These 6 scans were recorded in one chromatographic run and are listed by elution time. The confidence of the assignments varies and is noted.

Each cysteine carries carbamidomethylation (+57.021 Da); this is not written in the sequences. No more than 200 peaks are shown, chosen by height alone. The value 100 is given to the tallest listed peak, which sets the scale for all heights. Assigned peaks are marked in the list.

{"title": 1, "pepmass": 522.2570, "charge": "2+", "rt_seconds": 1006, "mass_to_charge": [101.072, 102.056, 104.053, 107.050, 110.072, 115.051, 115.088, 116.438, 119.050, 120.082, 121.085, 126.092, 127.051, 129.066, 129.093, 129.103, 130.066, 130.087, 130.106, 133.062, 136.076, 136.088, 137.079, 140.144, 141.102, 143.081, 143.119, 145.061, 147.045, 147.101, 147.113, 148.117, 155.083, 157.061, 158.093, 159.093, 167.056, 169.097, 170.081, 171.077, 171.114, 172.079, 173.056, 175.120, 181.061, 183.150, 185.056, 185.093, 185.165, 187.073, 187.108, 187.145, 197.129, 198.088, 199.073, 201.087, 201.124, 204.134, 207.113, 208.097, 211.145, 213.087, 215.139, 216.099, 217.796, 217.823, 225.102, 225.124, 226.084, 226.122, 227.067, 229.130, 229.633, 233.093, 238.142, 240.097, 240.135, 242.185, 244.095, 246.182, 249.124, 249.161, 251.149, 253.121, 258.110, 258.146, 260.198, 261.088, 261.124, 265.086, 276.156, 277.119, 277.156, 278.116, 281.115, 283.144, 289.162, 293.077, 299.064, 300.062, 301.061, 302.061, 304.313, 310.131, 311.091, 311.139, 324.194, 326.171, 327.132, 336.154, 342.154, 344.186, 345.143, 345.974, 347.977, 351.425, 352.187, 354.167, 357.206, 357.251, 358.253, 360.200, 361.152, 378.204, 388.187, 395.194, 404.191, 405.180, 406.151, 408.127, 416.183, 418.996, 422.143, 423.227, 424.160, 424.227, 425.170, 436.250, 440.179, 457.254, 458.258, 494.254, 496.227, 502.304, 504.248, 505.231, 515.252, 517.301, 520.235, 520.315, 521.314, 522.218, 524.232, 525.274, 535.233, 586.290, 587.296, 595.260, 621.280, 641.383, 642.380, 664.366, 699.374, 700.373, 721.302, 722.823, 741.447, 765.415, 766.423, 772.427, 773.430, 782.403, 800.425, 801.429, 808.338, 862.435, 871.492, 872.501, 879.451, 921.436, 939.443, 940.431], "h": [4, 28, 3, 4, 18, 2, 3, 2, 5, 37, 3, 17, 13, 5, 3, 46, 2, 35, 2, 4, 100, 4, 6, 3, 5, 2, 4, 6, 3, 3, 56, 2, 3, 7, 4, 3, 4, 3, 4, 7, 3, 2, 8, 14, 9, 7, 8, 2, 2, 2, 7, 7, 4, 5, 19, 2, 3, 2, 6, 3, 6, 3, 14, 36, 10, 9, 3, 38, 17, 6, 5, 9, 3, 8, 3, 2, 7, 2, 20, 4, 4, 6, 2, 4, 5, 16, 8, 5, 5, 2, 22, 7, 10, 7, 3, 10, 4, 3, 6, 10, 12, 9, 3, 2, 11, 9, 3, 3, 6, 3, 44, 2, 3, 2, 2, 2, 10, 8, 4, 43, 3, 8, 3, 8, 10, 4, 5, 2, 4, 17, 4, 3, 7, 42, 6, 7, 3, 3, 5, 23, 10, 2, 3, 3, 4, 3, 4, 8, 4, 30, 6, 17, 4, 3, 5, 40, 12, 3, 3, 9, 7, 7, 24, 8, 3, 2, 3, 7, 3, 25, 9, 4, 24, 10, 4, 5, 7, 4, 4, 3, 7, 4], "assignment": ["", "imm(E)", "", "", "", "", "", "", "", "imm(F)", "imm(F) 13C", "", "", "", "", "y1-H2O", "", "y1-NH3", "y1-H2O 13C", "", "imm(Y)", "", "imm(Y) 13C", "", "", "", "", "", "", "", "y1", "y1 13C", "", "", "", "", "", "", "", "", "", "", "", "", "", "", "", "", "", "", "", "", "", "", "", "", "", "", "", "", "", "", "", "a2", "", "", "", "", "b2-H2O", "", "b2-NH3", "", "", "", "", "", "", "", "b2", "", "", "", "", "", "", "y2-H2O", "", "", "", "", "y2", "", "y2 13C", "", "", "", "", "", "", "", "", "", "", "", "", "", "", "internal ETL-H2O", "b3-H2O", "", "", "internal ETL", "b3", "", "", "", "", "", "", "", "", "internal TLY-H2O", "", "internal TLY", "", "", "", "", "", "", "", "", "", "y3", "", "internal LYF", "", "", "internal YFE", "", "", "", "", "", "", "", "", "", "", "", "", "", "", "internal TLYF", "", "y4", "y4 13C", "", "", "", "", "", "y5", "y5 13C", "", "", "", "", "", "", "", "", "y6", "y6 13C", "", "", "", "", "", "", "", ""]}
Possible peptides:
* NETLYFEK	99%

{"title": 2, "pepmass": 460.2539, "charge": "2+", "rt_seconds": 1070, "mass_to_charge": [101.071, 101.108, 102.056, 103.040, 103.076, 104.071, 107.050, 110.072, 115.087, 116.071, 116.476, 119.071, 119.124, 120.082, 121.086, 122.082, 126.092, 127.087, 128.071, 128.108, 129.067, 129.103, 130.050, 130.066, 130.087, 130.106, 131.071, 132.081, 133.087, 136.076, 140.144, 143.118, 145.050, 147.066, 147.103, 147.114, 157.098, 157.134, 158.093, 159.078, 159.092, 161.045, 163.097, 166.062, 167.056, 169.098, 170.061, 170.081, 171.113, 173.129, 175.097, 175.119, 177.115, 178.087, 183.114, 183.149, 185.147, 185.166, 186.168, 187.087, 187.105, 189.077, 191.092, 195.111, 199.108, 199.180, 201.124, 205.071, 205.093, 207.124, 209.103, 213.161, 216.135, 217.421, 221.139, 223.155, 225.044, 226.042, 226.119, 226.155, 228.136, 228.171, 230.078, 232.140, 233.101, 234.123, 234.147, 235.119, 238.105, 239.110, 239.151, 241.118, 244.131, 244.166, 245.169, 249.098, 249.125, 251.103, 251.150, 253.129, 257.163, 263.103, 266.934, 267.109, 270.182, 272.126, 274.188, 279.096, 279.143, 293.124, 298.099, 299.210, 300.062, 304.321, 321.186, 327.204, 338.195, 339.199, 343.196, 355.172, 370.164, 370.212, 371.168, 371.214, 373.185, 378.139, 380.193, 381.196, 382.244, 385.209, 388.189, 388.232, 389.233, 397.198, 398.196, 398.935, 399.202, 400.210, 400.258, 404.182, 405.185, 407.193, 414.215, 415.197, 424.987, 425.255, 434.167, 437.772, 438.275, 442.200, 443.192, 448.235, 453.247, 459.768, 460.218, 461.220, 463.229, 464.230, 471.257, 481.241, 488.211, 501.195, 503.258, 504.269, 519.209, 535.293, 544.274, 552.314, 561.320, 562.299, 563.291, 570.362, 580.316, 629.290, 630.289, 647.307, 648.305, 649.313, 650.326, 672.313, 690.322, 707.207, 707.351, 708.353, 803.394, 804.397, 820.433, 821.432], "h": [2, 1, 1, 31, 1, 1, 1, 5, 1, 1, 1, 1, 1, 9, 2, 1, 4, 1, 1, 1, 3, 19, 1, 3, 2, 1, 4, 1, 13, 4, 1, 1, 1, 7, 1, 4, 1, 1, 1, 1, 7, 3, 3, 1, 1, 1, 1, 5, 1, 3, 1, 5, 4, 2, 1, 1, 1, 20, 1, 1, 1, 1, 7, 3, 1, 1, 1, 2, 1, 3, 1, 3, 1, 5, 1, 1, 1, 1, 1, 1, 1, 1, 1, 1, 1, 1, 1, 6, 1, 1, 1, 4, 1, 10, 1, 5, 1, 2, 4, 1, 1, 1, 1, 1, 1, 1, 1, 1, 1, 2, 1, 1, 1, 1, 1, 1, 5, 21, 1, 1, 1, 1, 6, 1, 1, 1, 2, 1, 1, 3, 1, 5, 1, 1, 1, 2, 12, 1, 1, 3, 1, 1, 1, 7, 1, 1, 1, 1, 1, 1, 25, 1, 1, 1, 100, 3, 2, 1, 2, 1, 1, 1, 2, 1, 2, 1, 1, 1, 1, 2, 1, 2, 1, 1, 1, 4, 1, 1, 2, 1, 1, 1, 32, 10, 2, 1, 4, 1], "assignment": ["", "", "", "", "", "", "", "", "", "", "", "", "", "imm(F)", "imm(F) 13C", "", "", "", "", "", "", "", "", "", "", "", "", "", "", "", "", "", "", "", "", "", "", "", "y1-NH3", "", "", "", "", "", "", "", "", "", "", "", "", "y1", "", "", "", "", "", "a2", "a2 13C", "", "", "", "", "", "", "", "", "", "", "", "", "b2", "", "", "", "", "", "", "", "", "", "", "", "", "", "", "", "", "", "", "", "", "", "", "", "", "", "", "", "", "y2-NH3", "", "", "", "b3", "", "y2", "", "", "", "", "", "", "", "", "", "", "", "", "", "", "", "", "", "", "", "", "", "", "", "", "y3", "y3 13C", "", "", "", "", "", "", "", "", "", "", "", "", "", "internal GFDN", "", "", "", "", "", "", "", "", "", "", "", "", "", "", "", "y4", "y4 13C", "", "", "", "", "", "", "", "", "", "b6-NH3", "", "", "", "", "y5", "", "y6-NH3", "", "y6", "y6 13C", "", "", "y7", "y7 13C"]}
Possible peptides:
* VIGFDNVR	99%

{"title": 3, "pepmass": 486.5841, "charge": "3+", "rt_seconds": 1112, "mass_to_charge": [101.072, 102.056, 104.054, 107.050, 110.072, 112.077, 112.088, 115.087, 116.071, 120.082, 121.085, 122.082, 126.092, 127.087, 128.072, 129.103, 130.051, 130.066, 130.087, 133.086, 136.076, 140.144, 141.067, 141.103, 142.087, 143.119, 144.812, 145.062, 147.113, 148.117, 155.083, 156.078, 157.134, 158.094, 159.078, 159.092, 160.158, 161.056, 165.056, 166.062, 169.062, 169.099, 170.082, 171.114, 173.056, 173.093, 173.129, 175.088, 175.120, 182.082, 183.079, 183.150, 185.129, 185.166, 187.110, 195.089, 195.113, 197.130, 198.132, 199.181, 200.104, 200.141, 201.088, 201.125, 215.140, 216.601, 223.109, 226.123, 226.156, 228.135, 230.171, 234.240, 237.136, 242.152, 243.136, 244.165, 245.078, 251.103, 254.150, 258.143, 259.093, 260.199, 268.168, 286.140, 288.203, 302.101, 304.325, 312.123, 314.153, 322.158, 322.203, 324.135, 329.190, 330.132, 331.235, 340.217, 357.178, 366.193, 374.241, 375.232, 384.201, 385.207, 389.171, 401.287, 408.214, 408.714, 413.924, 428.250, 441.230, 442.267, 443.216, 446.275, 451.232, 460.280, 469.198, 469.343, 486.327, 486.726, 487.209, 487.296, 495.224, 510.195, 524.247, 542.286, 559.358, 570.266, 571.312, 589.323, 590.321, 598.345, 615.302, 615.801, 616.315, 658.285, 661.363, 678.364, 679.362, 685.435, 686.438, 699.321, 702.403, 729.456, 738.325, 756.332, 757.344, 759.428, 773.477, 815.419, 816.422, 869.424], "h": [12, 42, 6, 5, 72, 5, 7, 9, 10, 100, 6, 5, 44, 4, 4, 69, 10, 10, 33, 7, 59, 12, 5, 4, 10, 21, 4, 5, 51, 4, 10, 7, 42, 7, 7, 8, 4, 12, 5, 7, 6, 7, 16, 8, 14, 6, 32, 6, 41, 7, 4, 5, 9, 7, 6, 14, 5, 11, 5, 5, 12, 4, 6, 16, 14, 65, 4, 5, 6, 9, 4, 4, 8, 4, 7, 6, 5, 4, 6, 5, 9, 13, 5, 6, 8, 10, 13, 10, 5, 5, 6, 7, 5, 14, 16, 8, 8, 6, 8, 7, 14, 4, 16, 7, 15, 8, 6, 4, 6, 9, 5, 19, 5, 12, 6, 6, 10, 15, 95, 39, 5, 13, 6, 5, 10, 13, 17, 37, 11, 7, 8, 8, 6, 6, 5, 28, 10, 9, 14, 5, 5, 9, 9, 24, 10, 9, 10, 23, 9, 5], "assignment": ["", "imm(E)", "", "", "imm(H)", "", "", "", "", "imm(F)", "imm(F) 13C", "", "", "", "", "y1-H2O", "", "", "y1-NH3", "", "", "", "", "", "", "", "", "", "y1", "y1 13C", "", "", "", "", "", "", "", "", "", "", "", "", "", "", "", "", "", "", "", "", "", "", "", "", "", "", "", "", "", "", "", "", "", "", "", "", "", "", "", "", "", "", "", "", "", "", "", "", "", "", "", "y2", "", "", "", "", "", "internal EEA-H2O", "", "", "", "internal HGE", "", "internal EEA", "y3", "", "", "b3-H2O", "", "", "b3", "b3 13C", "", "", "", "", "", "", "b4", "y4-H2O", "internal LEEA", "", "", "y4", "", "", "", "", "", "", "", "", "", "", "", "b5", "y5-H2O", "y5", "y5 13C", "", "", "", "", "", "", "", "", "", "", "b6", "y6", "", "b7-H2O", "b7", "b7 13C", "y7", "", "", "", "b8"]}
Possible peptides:
* FVHGEEGLEEALK	99%

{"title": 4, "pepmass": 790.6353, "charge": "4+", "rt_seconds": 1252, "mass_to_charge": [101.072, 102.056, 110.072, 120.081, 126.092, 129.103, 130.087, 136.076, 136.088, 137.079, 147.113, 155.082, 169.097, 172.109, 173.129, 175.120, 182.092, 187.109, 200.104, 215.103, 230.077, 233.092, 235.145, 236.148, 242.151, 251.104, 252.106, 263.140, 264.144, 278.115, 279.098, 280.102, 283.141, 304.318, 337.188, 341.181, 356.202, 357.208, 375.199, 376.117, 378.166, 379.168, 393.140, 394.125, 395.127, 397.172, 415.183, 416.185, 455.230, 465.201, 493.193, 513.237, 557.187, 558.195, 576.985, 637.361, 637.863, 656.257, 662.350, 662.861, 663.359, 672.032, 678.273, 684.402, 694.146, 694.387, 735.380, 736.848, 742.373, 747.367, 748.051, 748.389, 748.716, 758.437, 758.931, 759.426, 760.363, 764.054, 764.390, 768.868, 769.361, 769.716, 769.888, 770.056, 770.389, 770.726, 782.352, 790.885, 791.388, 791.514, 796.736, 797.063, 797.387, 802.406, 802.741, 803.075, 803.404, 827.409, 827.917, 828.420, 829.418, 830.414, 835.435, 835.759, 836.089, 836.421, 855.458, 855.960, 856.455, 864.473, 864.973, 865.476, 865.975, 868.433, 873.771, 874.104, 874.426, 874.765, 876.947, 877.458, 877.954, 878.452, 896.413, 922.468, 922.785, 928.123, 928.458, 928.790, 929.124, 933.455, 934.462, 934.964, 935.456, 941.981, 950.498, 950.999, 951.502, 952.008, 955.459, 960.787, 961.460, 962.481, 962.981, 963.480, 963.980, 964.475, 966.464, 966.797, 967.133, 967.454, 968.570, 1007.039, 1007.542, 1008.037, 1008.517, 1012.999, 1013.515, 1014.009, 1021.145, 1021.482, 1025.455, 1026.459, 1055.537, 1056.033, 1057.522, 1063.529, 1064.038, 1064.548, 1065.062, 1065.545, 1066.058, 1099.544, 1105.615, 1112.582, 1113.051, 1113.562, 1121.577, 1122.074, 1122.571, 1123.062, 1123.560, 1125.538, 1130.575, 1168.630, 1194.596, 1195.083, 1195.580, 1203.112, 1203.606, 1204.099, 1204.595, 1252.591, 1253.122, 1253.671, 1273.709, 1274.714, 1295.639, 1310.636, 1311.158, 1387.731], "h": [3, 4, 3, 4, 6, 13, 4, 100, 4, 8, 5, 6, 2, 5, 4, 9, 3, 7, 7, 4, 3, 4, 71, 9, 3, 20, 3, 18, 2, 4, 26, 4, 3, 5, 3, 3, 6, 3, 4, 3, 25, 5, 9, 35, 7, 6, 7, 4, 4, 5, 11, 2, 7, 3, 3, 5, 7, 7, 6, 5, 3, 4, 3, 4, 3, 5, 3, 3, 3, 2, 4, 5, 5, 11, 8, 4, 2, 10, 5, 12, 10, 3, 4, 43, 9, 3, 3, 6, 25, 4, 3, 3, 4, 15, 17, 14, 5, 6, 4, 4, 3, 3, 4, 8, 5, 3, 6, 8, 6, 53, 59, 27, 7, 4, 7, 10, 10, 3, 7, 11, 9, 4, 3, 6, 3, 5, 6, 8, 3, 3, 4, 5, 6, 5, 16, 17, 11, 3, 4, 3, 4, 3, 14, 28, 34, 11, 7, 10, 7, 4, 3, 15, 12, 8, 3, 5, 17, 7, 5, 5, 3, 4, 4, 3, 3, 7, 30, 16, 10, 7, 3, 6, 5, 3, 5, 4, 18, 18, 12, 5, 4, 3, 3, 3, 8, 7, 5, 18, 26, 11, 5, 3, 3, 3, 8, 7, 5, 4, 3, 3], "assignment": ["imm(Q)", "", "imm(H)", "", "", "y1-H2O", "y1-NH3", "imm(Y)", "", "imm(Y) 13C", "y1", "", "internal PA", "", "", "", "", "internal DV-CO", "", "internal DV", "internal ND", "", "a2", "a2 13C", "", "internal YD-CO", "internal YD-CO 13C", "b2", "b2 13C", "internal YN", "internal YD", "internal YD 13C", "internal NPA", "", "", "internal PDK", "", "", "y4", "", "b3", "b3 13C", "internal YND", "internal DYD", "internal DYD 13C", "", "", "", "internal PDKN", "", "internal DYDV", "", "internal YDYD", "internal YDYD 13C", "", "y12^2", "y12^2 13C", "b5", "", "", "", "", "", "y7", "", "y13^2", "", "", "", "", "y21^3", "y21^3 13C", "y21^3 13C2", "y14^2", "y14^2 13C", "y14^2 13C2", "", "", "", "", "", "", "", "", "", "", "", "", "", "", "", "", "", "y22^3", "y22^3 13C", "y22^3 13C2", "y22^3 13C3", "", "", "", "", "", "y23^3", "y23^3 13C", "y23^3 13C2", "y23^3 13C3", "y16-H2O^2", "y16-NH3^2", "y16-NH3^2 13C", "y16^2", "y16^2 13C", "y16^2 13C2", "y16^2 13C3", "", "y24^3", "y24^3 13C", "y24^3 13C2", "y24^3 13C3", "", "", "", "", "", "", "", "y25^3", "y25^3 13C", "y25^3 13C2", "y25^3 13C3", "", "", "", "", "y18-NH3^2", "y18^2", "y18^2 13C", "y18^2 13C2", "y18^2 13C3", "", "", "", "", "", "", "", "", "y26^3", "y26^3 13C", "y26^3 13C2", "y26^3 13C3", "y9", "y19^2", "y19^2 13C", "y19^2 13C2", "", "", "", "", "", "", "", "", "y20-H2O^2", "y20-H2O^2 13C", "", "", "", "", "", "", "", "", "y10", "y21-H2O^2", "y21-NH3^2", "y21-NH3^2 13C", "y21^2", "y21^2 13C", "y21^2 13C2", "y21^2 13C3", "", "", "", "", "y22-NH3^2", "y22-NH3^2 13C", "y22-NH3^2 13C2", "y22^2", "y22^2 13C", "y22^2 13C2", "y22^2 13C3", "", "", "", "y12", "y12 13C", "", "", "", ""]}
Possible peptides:
* VYDYDVYNDLGDPDKNPAHQRPVLGGNK	99%

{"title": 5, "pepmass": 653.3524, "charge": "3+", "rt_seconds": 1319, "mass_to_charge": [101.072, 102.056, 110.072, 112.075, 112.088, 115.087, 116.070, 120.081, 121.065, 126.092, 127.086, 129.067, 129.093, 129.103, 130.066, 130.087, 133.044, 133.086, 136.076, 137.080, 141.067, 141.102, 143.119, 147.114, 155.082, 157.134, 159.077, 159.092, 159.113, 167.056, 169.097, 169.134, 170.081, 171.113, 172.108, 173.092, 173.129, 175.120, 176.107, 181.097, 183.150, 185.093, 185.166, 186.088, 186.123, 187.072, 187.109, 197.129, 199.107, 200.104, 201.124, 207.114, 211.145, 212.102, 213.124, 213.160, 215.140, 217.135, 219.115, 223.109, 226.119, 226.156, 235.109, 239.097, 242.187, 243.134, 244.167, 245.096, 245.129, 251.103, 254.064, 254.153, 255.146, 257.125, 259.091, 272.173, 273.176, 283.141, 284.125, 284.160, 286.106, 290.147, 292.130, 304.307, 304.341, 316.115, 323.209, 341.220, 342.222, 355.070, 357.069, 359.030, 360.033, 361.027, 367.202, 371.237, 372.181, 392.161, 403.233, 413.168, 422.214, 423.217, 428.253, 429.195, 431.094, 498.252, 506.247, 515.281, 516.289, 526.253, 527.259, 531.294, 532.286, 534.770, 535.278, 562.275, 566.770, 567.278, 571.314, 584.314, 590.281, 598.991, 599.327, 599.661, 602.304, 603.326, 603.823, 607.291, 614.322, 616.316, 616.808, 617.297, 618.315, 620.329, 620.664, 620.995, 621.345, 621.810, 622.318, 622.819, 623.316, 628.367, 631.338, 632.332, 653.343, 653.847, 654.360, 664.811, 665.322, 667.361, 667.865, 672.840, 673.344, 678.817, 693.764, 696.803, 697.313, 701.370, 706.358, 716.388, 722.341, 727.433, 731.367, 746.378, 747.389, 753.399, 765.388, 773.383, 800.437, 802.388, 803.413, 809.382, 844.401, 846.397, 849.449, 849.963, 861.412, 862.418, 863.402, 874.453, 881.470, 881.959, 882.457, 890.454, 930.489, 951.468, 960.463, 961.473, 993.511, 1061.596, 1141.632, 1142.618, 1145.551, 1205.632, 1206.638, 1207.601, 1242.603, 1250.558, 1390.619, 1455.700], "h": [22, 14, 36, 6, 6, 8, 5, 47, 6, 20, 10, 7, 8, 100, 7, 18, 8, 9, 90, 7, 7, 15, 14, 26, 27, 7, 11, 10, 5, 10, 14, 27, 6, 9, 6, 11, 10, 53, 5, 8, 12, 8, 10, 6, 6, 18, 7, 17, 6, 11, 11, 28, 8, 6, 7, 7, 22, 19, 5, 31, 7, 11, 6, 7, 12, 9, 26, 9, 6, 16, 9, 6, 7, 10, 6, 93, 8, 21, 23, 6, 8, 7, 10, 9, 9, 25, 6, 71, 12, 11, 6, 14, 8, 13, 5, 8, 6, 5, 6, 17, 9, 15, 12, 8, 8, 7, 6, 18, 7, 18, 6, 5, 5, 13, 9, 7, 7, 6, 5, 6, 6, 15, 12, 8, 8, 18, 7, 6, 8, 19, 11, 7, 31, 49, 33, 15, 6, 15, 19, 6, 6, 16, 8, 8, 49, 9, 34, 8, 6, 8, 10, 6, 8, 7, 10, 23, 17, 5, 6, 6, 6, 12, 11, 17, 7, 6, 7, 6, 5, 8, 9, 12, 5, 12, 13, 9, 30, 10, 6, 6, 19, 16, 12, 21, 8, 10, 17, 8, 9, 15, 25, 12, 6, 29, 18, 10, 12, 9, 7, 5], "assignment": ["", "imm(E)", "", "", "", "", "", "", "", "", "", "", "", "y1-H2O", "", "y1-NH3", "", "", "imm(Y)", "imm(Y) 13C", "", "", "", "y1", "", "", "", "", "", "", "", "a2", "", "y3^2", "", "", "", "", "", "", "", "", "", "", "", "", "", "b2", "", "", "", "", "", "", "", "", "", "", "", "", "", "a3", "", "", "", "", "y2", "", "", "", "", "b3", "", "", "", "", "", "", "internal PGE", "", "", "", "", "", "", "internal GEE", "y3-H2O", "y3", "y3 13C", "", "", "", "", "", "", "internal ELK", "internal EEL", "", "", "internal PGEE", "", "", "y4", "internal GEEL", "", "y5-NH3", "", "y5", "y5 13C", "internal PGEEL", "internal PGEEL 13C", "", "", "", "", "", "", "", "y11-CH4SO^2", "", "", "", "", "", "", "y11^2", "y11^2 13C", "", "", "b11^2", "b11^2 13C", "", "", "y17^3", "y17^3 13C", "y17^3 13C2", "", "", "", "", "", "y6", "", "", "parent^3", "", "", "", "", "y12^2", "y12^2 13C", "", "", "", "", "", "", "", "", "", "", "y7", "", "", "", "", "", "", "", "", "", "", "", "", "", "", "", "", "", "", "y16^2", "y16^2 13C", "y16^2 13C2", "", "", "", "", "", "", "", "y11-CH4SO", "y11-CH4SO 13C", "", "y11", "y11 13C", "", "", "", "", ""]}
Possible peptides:
* VPGEELKPAYM(ox)VISSPPK	99%

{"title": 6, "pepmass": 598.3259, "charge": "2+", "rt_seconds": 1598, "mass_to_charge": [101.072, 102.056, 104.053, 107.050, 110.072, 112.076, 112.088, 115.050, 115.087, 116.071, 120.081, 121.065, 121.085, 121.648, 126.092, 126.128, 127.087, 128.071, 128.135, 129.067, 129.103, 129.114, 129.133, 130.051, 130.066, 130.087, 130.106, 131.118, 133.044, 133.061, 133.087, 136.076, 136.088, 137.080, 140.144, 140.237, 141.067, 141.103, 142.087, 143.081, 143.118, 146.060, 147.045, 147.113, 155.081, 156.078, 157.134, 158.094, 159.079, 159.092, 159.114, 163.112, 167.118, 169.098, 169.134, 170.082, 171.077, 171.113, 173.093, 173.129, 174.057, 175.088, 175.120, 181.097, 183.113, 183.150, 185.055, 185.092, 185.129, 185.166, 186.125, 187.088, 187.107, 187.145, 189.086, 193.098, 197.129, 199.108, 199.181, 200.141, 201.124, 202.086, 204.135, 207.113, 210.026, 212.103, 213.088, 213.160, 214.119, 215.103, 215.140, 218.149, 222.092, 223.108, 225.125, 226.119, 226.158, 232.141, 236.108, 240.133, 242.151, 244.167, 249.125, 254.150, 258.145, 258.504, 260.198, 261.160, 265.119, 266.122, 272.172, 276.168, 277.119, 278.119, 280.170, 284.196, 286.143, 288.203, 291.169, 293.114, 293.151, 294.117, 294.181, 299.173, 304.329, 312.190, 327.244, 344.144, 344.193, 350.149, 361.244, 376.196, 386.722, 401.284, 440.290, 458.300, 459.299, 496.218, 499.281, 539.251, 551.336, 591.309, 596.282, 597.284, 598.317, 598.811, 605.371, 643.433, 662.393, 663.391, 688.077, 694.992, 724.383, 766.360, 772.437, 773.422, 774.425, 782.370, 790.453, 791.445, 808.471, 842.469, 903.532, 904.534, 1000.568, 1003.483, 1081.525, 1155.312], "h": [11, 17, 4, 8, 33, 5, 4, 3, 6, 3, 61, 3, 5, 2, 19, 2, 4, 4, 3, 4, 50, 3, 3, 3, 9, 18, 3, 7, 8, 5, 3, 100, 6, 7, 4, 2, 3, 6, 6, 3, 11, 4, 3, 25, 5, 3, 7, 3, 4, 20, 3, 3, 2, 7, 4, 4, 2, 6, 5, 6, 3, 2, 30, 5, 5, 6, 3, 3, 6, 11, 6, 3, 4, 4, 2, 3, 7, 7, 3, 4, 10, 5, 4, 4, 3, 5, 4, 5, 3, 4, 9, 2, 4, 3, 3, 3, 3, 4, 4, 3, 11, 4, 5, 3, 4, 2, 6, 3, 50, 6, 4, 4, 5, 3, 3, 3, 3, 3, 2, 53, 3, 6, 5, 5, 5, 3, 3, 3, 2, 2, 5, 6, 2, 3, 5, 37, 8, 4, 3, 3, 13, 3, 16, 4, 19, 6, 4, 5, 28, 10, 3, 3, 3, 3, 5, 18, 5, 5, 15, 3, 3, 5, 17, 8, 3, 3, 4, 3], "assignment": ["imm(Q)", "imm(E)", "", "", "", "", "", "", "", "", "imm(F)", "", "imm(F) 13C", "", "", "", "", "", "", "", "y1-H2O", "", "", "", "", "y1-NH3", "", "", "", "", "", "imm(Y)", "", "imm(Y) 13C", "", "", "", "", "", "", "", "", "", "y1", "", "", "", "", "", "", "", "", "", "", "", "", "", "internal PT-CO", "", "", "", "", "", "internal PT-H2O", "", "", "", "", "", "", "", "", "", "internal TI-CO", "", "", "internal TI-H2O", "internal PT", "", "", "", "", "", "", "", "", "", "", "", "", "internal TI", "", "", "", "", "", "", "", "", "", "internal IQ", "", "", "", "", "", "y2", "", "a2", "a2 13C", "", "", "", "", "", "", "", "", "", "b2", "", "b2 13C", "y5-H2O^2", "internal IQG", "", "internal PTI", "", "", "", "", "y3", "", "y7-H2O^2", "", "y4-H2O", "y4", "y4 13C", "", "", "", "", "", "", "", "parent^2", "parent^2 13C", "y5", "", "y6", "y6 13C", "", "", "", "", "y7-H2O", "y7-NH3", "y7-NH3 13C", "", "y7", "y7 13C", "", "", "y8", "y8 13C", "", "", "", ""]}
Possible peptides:
* YEIQGFPTIK	50%
* YEIQGFPTLK	50%

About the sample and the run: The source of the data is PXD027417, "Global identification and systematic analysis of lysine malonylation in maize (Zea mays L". The biological source of the sample is Zea mays. Qualitative survey of lysine malonylation in maize young leaves. Leaf protein pooled from three plants was digested, fractionated and enriched with an anti-malonyllysine antibody, then analysed by LC-MS/MS to map malonylation sites; there is no comparison between conditions. Urea extraction of leaf protein, TCA precipitation, trypsin digestion, high-pH reversed-phase fractionation, anti-malonyllysine antibody enrichment; EASY-nLC 1000 nanoLC with Q Exactive Plus, data-dependent MS/MS. Experimental condition: strain: Qingnong-11; material: young leaves; time: four-leaf stage; setting: greenhouse, 25 °C; extract: anti-malonyllysine antibody enrichment of tryptic peptides. Digestion protease: trypsin. Spectra were acquired by HCD fragmentation; the instrument was Q Exactive Plus.